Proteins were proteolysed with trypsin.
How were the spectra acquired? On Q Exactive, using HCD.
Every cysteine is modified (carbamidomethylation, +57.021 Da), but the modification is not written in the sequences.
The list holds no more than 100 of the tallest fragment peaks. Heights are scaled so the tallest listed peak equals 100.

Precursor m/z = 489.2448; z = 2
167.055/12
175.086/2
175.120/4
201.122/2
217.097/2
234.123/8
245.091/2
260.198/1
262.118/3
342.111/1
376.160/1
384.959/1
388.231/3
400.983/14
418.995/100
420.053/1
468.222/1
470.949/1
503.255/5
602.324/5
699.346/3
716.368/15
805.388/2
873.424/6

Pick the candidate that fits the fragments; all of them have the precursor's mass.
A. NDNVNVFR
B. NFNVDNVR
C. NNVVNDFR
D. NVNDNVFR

B fits best. Series b and y, matched ions: 1 for A, 7 for B, 1 for C and 1 for D.

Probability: 99%
Annotated peaks: 175.120 -> y1+, 234.123 -> a2+, 245.091 -> b2-NH3+, 262.118 -> b2+, 376.160 -> b3+, 388.231 -> y3+, 503.255 -> y4+, 602.324 -> y5+, 699.346 -> y6-NH3+, 716.368 -> y6+